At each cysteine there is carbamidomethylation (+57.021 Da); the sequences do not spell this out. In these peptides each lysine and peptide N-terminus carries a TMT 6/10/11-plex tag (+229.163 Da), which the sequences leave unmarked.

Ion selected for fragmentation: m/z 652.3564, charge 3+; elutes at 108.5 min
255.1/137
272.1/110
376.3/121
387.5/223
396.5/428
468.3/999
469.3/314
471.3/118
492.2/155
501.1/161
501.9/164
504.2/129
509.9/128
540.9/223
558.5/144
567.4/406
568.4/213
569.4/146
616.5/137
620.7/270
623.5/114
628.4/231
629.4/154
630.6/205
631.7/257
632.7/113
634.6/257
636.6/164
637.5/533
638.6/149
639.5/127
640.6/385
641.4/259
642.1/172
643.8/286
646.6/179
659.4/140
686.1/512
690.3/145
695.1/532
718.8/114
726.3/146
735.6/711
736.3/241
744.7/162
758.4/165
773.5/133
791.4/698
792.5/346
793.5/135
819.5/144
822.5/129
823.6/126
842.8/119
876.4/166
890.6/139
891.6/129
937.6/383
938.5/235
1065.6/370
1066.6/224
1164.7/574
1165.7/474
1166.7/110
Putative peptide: IQSTYDQVHSVPVPR
Chance of being right: 99%
Mods: only the fixed ones; Molecular formula: C84[13C]4H140N23[15N]O26; Monoisotopic mass: 1954.0475 Da; Precursor mass error: -0.1 ppm; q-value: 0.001; Protein match: ABI family member 3 binding protein (Abi3bp, A0A338P6S8); Residues: 223-237; Organism: Mus musculus; Observed mass: 1954.047 Da; Residues whose order the peaks leave open: I1-Q2, S3-T4, H9-S10, P12-V13, P14-R15
Labelled peaks:
255.1/137 (?)
272.1/110 (y(2))
376.3/121 (?)
387.5/223 (?)
396.5/428 (y(7)++)
468.3/999 (y(4))
469.3/314 (y(4) 13C)
471.3/118 (b(2))
492.2/155 (?)
501.1/161 (?)
501.9/164 (?)
504.2/129 (?)
509.9/128 (y(9)++)
540.9/223 (?)
558.5/144 (b(3) or y(10)-H2O++)
567.4/406 (y(5))
568.4/213 (?)
569.4/146 (?)
616.5/137 (?)
620.7/270 (?)
623.5/114 (?)
628.4/231 (?)
629.4/154 (?)
630.6/205 (?)
631.7/257 (?)
632.7/113 (?)
634.6/257 (?)
636.6/164 (?)
637.5/533 (?)
638.6/149 (?)
639.5/127 (?)
640.6/385 (?)
641.4/259 (?)
642.1/172 (?)
643.8/286 (?)
646.6/179 (precursor-H2O+++)
659.4/140 (b(4))
686.1/512 (b(10)-H2O++)
690.3/145 (?)
695.1/532 (b(10)++)
718.8/114 (?)
726.3/146 (?)
735.6/711 (b(11)-H2O++)
736.3/241 (?)
744.7/162 (b(11)++)
758.4/165 (?)
773.5/133 (y(7)-H2O)
791.4/698 (y(7))
792.5/346 (y(7) 13C)
793.5/135 (?)
819.5/144 (?)
822.5/129 (b(5))
823.6/126 (?)
842.8/119 (b(13)++)
876.4/166 (?)
890.6/139 (y(8))
891.6/129 (?)
937.6/383 (b(6))
938.5/235 (b(6) 13C)
1065.6/370 (b(7))
1066.6/224 (b(7) 13C)
1164.7/574 (b(8))
1165.7/474 (b(8) 13C)
1166.7/110 (?)

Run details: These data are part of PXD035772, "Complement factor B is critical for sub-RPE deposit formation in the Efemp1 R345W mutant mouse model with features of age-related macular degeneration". The sample material stems from Mus musculus. Proteins were cut into peptides with trypsin. Peptides were fragmented with CID and the spectra were recorded on Orbitrap Fusion Lumos. Fragments were measured at unit resolution, so match them within 0.5 m/z.